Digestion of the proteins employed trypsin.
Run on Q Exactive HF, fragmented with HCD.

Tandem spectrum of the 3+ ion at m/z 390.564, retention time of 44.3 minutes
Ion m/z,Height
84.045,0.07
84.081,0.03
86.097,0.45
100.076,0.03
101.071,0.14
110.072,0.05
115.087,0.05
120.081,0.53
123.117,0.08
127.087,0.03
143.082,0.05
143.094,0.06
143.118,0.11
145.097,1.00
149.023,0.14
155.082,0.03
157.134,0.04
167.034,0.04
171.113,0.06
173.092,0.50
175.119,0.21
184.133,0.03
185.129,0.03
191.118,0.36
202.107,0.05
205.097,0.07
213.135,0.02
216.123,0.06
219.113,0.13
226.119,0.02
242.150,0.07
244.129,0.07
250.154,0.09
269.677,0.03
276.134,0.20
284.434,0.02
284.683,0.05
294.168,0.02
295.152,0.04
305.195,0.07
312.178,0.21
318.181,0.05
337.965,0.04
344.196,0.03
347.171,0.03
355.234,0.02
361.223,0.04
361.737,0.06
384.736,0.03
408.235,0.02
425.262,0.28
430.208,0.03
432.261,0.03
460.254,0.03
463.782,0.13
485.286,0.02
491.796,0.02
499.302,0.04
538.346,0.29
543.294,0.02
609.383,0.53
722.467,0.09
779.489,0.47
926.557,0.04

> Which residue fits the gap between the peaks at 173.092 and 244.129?
The residue mass of alanine (A) is 71.037, which matches the gap of 71.037.

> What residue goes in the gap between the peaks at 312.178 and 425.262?
A residue mass of 113.084, that of leucine or isoleucine (L/I), matches the observed gap of 113.084.

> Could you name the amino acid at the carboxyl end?
R, arginine.

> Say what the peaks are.
y1+ (175.119), y2+ (312.178), y3+ (425.262), y3++ (213.135), y4+ (538.346), y4++ (269.677), y5+ (609.383), y5++ (305.195), y6+ (722.467), y6++ (361.737), y7+ (779.489), y8+ (926.557), y8++ (463.782), y9++ (499.302), b2+ (173.092), b3+ (244.129), y2-H2O+ (294.168), y2-NH3+ (295.152), y3-NH3+ (408.235), b2-H2O+ (155.082), b3-H2O+ (226.119), b5-H2O+ (430.208), b6-H2O+ (543.294), a2+ (145.097), int AA-CO (115.087), int AA (143.082), int GL-CO (143.118), int LA-CO (157.134), int GL (171.113), int LA (185.129), int AF-CO (191.118), int FG (205.097), int AF (219.113), int GLA (242.150), int AFG (276.134), int FGL (318.181), int AAFG (347.171), int GLAL (355.234), imm(L/I) (86.097), imm(H) (110.072), imm(F) (120.081)

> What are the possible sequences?
TAAFGLALLHR
Conf.: confident, 99%

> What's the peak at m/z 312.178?
At m/z 312.178: y2+, corresponding to the last 2 residues (HR), charge 1+.